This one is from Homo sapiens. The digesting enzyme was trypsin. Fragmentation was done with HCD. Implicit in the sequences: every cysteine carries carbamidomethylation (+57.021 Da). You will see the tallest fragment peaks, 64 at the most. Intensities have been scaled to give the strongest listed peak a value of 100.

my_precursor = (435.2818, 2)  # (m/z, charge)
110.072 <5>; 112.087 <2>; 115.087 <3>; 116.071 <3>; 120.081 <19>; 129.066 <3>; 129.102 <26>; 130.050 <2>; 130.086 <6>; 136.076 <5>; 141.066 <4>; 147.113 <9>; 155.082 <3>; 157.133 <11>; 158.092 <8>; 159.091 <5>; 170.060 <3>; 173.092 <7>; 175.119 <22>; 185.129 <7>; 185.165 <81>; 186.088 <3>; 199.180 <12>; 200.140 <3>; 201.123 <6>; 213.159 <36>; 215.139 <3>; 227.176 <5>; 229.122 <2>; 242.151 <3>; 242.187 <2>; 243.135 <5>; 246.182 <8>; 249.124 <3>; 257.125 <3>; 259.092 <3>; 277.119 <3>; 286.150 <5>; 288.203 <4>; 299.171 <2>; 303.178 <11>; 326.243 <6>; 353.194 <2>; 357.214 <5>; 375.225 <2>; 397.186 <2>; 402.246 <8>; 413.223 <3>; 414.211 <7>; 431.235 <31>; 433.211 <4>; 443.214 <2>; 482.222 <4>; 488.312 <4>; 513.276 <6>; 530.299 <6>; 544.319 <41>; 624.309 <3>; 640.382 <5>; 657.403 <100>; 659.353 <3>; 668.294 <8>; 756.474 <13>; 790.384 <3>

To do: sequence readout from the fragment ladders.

The precursor's neutral mass is 868.549 Da, given m/z 435.2818 and charge 2+.

y ions, from the C-terminus, starting at water plus a proton (19.018):
y1 175.119: +156.101 = R
y(n) 303.178: +128.059 = possibly Q, or A + G (order not shown)
y(n) 431.235: +128.057 = Q
y(n) 544.319: +113.084 = L/I
y(n) 657.403: +113.084 = L/I
y(n) 756.474: +99.071 = V
Between the last y ion and the whole peptide (MH+): 113.08 = L/I

Start at 1.007 (a proton) and follow the b series from the N-terminus:
b2 213.159: +212.152 = possibly L/I + V (order not shown)
b3 326.243: +113.084 = L/I

Sequence with mass gaps: LVLLQ(128.059 Da)R. Mass does not tell L from I, so L stands for either.

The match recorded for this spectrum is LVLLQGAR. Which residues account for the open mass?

The gap of 128.059 is GA, calculated 128.059.
Whole peptide: calculated 868.549 Da, measured 868.549.

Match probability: 0.99
Ions assigned: y1 at 175.119, y3 at 303.178, y4 at 431.235, y5 at 544.319, y6 at 657.403, y7 at 756.474, b2 at 213.159, b3 at 326.243, y1-NH3 at 158.092, y3-NH3 at 286.150, y4-H2O at 413.223, y4-NH3 at 414.211, y6-NH3 at 640.382, a2 at 185.165, GA internal at 129.066, QG internal at 186.088, LL-CO internal at 199.180, LL internal at 227.176, LQ internal at 242.151, QGA internal at 257.125, LQG internal at 299.171, imm R-NH3 at 112.087